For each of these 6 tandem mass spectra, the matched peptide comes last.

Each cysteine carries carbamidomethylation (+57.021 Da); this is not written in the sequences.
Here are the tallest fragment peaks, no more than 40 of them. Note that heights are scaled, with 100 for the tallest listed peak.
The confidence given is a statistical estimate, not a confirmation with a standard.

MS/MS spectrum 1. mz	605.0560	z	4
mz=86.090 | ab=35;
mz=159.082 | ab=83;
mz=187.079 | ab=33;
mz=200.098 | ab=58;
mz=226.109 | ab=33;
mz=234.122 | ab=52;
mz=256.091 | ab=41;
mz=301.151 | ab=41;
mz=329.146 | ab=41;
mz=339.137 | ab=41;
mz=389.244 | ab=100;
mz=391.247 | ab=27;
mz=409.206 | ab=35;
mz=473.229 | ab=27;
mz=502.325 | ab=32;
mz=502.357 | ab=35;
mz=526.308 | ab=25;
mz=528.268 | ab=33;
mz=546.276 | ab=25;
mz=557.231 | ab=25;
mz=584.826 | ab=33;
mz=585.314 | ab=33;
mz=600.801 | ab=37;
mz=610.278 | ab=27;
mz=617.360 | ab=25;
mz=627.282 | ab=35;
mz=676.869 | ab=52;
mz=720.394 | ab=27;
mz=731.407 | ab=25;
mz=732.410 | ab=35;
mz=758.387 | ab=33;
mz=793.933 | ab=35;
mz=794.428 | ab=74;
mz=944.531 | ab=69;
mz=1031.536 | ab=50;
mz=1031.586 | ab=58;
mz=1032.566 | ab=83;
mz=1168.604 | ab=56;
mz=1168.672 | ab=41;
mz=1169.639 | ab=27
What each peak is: 256.091 = b3-H2O, 301.151 = int(TAQ), 329.146 = int(VND), 389.244 = y3, 557.231 = b6-NH3, 600.801 = prec-NH3 4+, 617.360 = y5, 627.282 = b7-H2O, 676.869 = y12 2+, 720.394 = y13 2+, 731.407 = y6, 793.933 = y14 2+, 944.531 = y8, 1031.536 = y9, 1168.604 = y10
Ranking:
- DSATAQAWFSAIHSNVNDLLTR (90%)
Mods: none
Elemental formula: C105H161N31O35
Calculated monoisotopic mass: 2416.1771 Da
Precursor error: +7.3 ppm
Protein: Beta-1-syntrophin (SNTB1, Q13884)
Protein's organism: Homo sapiens
Measured neutral mass: 2416.195 Da
Order taken from the database: D1-W8, A11-I12, N15-V16, D18-L19, L20-R22

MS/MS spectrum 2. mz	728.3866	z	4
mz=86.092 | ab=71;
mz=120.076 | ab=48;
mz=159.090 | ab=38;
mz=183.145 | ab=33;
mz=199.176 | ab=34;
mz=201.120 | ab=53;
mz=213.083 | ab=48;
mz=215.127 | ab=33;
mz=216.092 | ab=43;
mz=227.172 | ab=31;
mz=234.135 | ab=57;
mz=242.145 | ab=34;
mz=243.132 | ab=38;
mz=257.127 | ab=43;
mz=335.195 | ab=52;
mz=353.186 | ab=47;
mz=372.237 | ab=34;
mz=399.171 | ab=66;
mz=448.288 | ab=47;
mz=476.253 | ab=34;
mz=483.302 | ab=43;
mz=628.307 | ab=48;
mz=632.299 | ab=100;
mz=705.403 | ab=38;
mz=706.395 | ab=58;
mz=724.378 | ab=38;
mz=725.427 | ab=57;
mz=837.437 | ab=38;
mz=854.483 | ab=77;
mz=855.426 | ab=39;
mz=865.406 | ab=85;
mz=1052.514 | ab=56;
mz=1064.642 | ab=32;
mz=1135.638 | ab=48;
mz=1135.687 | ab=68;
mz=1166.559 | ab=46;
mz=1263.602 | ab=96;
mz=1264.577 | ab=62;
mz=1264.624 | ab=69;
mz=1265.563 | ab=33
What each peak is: 159.090 = immonium W, 227.172 = b2, 335.195 = y3, 353.186 = y6 2+, 399.171 = int(PDW), 632.299 = y10 2+, 725.427 = b6, 837.437 = b7-NH3, 865.406 = y7, 1135.638 = b10
Ranking:
- ILQQIEEPLALASGALPDWCEQLTSK (90%)
Mods: only the fixed ones
Elemental formula: C129H208N32O42S
Calculated monoisotopic mass: 2909.4845 Da
Precursor error: +11.3 ppm
Protein: E3 ubiquitin-protein ligase HECTD1 (HECTD1, Q9ULT8)
Protein's organism: Homo sapiens
Measured neutral mass: 2909.517 Da
Order taken from the database: Q3-E6, E7-A10, L11-L16, P17-W19, E21-L23, T24-K26

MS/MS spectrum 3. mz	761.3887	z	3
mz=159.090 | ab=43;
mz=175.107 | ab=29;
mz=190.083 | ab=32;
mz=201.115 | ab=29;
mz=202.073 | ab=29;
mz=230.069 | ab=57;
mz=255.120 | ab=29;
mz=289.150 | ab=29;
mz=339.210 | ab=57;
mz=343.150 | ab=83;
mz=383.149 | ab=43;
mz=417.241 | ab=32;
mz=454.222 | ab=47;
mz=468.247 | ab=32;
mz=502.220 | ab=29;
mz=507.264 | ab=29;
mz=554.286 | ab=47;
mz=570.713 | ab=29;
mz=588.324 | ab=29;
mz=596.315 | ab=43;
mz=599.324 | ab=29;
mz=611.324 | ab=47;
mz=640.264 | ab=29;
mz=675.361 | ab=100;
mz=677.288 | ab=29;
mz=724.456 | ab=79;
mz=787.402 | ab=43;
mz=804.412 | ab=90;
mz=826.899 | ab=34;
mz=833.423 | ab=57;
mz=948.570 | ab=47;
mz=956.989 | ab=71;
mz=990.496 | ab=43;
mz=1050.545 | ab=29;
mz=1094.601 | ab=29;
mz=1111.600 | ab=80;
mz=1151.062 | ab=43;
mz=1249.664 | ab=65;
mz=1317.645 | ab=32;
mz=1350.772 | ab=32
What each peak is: 159.090 = immonium W, 454.222 = b5, 507.264 = b6-H2O, 588.324 = y4, 596.315 = b7, 675.361 = y5, 787.402 = y13 2+, 804.412 = y6, 1050.545 = y19 2+, 1317.645 = y11
Ranking:
- [Gln->pyro-Glu]-QAALSAALQQSLQNAESWINR (90%)
Mods: cyclisation to pyroglutamate on the N-terminus
Elemental formula: C98H156N30O33
Calculated monoisotopic mass: 2281.1451 Da
Precursor error: -0.4 ppm
Protein: Disco-interacting protein 2 homolog B (DIP2B, Q9P265)
Protein's organism: Homo sapiens
Measured neutral mass: 2281.144 Da
Order taken from the database: Q1-A2, A3-S5, S11-A15, W18-R21

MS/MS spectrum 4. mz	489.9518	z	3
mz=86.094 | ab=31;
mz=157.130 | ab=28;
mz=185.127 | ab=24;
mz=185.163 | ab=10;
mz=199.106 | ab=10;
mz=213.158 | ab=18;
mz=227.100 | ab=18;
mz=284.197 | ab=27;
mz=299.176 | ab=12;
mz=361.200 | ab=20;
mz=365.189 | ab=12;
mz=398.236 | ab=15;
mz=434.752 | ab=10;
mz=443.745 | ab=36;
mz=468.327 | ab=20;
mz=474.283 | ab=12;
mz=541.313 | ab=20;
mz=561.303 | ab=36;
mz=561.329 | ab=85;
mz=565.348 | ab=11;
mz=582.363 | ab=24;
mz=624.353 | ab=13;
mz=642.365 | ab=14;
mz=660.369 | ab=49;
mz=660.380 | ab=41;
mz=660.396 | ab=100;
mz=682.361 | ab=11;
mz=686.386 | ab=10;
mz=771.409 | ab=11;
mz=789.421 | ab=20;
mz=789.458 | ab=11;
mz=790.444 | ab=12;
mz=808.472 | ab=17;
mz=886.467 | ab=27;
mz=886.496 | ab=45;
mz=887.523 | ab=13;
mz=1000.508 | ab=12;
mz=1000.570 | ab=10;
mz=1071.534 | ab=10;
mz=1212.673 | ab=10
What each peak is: 86.094 = immonium L/I, 185.127 = b2, 284.197 = b3, 361.200 = y2, 443.745 = y7 2+, 468.327 = b5, 474.283 = y3, 582.363 = b6, 642.365 = y11 2+, 660.380 = y5, 771.409 = y6-H2O, 789.421 = y6, 790.444 = b8-H2O, 808.472 = b8, 886.467 = y7, 1000.508 = y8
Ranking:
- ALVLANPEVSLWR (99%)
Mods: none
Elemental formula: C68H110N18O18
Calculated monoisotopic mass: 1466.8245 Da
Precursor error: +6.1 ppm
Protein: Midasin (MDN1, Q9NU22)
Protein's organism: Homo sapiens
Measured neutral mass: 1466.834 Da
Order taken from the database: A1-L2, L4-A5, V9-S10, W12-R13

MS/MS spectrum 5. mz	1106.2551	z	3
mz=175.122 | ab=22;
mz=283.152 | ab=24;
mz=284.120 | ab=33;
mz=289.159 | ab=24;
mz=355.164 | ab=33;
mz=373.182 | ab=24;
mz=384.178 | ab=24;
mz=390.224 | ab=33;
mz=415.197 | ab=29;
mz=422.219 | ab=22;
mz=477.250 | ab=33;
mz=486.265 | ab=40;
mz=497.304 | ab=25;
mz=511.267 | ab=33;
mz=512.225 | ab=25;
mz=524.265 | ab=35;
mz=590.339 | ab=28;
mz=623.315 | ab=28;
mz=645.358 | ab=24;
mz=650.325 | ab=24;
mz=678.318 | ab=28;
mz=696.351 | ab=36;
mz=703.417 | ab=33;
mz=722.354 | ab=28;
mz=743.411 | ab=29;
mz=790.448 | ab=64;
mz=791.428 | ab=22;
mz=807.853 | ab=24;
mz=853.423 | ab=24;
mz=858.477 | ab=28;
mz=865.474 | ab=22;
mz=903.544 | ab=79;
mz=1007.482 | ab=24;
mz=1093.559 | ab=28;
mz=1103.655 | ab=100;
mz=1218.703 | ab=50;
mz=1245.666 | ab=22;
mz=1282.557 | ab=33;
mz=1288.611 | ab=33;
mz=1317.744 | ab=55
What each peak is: 175.122 = y1, 284.120 = b3-H2O, 355.164 = b4-H2O, 373.182 = y3-NH3, 477.250 = y4, 486.265 = b5, 590.339 = y5, 703.417 = y6, 743.411 = y14-NH3 2+, 790.448 = y7, 853.423 = b8, 903.544 = y8, 1103.655 = y10, 1218.703 = y11, 1317.744 = y12
Ranking:
- EATALFYGPAAPASGALPEGQVDSLLSIISSQR (90%)
Mods: none
Elemental formula: C147H234N38O49
Calculated monoisotopic mass: 3315.6987 Da
Precursor error: +13.5 ppm
Protein: Protein CASP (CUX1, Q13948)
Protein's organism: Homo sapiens
Measured neutral mass: 3315.743 Da
Order taken from the database: E1-L5, F6-G8, P9-Q21, S24-L25, S30-Q32

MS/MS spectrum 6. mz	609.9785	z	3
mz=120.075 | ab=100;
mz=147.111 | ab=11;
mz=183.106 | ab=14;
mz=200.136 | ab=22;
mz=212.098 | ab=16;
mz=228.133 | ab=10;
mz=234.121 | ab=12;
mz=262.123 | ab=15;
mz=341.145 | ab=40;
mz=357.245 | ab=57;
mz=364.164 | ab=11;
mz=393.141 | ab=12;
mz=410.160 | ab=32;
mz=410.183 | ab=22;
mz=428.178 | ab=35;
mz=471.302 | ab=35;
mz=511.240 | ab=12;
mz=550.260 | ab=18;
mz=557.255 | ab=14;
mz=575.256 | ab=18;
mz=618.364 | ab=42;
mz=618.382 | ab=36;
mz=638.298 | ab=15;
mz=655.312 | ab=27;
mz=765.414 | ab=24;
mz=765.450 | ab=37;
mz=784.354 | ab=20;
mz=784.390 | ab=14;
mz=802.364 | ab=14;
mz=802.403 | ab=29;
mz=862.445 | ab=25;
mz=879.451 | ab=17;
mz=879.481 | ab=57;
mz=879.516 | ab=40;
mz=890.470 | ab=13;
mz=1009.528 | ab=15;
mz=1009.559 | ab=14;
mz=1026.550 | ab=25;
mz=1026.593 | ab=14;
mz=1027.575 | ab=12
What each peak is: 147.111 = y1, 200.136 = a2, 228.133 = b2, 341.145 = int(PNE), 357.245 = y3, 428.178 = int(PNES), 471.302 = y4, 550.260 = b5-H2O, 618.364 = y5, 655.312 = b6, 784.354 = b7-H2O, 802.364 = b7, 862.445 = y7-NH3, 879.481 = y7, 1009.528 = y8-NH3, 1026.550 = y8
Ranking:
- QVPNESFFNFFNPLK (99%)
Mods: none
Elemental formula: C88H122N20O23
Calculated monoisotopic mass: 1826.8992 Da
Precursor error: +7.9 ppm
Protein: Nucleosome assembly protein 1-like 4 (NAP1L4, Q99733)
Protein's organism: Homo sapiens
Measured neutral mass: 1826.914 Da
Order taken from the database: Q1-V2, P3-S6, N9-F10, P13-L14

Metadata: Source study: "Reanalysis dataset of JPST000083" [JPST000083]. The biological material was derived from Homo sapiens. Deep proteome profiling of a human induced pluripotent stem cell line by single-shot LC-MS/MS on a two-meter monolithic silica C18 capillary column without prefractionation. there are no experimental groups. The proteins had been digested by trypsin. Spectra were acquired on TripleTOF 5600.